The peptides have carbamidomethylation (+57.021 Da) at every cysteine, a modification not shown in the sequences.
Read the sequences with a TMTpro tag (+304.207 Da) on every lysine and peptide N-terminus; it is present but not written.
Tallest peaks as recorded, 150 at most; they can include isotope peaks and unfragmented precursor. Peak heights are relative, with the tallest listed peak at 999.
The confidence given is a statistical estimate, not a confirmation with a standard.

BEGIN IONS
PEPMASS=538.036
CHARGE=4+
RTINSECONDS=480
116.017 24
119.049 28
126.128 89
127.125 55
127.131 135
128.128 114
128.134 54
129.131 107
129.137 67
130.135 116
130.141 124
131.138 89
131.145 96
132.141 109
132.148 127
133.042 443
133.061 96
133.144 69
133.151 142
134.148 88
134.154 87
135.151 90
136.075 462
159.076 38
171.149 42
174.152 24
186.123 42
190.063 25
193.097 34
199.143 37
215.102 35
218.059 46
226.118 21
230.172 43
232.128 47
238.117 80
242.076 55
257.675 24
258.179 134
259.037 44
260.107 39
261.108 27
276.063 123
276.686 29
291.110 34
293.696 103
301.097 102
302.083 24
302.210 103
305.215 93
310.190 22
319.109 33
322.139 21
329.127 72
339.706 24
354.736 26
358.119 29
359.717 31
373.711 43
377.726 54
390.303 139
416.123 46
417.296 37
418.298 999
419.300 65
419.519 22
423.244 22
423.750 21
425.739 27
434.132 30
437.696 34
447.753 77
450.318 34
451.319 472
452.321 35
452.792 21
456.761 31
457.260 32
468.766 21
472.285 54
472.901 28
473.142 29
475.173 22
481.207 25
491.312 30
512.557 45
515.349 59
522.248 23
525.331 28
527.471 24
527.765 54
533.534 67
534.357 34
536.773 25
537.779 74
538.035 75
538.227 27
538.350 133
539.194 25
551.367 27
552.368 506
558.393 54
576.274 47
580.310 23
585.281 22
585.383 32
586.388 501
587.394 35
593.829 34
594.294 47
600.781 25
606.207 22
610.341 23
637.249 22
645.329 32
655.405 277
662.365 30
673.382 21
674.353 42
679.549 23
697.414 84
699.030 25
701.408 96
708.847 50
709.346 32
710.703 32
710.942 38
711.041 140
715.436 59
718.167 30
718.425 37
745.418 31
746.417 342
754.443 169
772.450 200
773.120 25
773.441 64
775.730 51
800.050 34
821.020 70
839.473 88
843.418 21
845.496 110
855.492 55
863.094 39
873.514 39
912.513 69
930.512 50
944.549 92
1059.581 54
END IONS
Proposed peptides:
- LPACVVDCGTGYTK: 99%
PTMs: only the fixed ones
Formula: C81[13C]14H155N19[15N]4O28S2
Monoisotopic mass: 2148.1204 Da
Intensity explained: 68%
Cleavages seen: 13 of 13
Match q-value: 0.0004
Source protein: Actin-related protein 3 (ACTR3, P61158)
Protein positions: 5-18
Organism: Homo sapiens
Measured neutral mass: 2148.115 Da
Stretches of unproven order: none
Peak assignments: reporter (126.128), reporter (127.125), reporter (127.131), reporter (128.128), reporter (128.134), reporter (129.131), reporter (129.137), reporter (130.135), reporter (130.141), reporter (131.138), reporter (131.145), reporter (132.141), reporter (132.148), immonium C(cam) (133.042), reporter (133.144), reporter (133.151), reporter (134.148), reporter (134.154), reporter (135.151), immonium Y (136.075), int(GT) (159.076), int(VV-CO) (171.149), int(CG-CO) (190.063), int(VV) (199.143), int(VD) (215.102), int(CG) (218.059), int(CV) (260.107), int(DC) (276.063), y2++ (276.686), int(CGT-H2O) (301.097), intact tag (305.215), int(CGT) (319.109), int(TGY) (322.139), int(PAC) (329.127), y4-H2O++ (377.726), a1 (390.303), b1 (418.298), b1 isotope (419.300), int(DCGT) (434.132), y1 (451.319), y1 isotope (452.321), y6-H2O++ (456.761), y6-H2O++ isotope (457.260), b2 (515.349), precursor-H2O++++ (533.534), y2-H2O (534.357), precursor++++ (538.035), y2 (552.368), a3 (558.393), b3 (586.388), b3 isotope (587.394), y8-H2O++ (594.294), y3-H2O (697.414), y3 (715.436), a4 (718.425), b4 (746.417), y4-H2O (754.443), y4 (772.450), b5 (845.496), y5-H2O (855.492), y5 (873.514), y6-H2O (912.513), y6 (930.512), b6 (944.549), b7 (1059.581)

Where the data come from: The sample analysed here came from Homo sapiens. The sample: run type: fraction series; material: spinal cord tissue; extract: high-pH reversed-phase peptide fraction; fraction: 05. For digestion, trypsin was used. MS2 spectra: HCD, acquired on Orbitrap Astral.